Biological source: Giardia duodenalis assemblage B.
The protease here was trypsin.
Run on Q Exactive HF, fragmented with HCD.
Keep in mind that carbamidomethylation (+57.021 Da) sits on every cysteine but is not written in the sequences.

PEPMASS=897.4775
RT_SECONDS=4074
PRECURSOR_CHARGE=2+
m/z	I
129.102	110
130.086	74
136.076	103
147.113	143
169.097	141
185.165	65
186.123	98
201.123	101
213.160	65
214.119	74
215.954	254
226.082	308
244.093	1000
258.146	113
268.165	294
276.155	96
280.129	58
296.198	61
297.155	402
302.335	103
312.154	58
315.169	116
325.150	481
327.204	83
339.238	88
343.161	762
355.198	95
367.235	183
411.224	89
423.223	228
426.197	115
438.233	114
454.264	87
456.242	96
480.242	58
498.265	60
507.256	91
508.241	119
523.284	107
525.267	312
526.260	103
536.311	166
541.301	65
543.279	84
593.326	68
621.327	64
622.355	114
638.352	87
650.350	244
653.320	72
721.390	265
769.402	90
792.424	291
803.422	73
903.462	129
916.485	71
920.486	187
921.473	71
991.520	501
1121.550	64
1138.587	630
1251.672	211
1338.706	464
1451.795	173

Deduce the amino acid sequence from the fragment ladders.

Precursor: m/z 897.4775; charge: 2+; neutral mass: 1792.940 Da.

y ions: C-terminus first, starting mass water plus a proton (19.018):
y1 147.113: +128.095 = K
y2 276.155: +129.042 = E
y3 423.223: +147.068 = F
y4 536.311: +113.088 = L/I
y5 650.350: +114.039 = N
y6 721.390: +71.040 = A
y7 792.424: +71.034 = A
y8 920.486: +128.062 = Q
y9 991.520: +71.034 = A
y10 1138.587: +147.067 = F
y11 1251.672: +113.085 = L/I
y12 1338.706: +87.034 = S
y13 1451.795: +113.089 = L/I
Step from the last y ion to MH+: 342.15 = residues left unassigned

The b ladder begins at 1.007 (a proton) and is read from the N-terminus:
b2 244.093: +243.086 = a mass that would fit D + Q, or E + N, or G + W
b3 343.161: +99.068 = V
b4 456.242: +113.081 = L/I
b5 543.279: +87.037 = S
b7 803.422: +260.143 = a mass that would fit F + L/I

Together the steps give [gap 243.086]VLSLFAQAANLFEK, with each open stretch written as its mass. Mass does not tell L from I, so L stands for either.

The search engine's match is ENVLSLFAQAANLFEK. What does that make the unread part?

243.086: EN, 243.086 by calculation
Its calculated mass is 1792.936 Da, and the precursor gives 1792.940.

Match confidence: secure, 99%
Matched peaks:
129.102	y1-H2O
130.086	y1-NH3
147.113	y1
185.165	int(VL-CO)
186.123	int(NV-CO)
201.123	int(LS)
213.160	int(VL)
214.119	int(NV)
226.082	b2-H2O
244.093	b2
258.146	y2-H2O
276.155	y2
315.169	a3
325.150	b3-H2O
327.204	int(NVL)
343.161	b3
423.223	y3
438.233	b4-H2O
456.242	b4
525.267	b5-H2O
536.311	y4
543.279	b5
638.352	b6-H2O
650.350	y5
721.390	y6
792.424	y7
803.422	b7
903.462	y8-NH3
920.486	y8
991.520	y9
1138.587	y10
1251.672	y11
1338.706	y12
1451.795	y13